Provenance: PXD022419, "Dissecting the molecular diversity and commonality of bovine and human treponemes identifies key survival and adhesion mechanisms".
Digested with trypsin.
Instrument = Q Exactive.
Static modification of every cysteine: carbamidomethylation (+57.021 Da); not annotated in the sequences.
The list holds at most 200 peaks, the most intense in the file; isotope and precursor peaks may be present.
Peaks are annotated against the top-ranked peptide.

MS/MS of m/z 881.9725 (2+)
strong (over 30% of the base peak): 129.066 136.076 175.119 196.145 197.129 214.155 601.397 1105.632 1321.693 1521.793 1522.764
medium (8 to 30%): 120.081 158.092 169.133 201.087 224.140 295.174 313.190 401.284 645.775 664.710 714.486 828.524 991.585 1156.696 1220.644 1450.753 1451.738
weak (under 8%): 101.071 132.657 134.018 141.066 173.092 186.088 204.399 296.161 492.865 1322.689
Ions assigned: 175.119 [y1 +R], 401.284 [y3 +IL], 601.397 [y5 +TV], 714.486 [y6 +I], 828.524 [y7 +N], 991.585 [y8 +Y], 1105.632 [y9 +N], 1220.644 [y10 +D], 1321.693 [y11 +T], 1450.753 [y12 +E], 1521.793 [y13 +A], 313.190 [b3 +QIA], 158.092 [y1-NH3], 224.140 [b2-H2O], 295.174 [b3-H2O], 296.161 [b3-NH3], 101.071 [a1], 214.155 [a2], 173.092 [AE-CO internal], 201.087 [AE internal], 136.076 [imm. Y], 1322.689 [y11 13C]
Possible peptides:
  QIAETDNYNITVILR, 99%
Mods: none
Formula: C77H127N21O26
Theoretical neutral mass: 1761.9261 Da
Share of listed intensity explained: 65%
Protein match: NAD-dependent epimerase/dehydratase domain-containing protein (TPE_1111, S5ZM07)
Protein positions: 21-35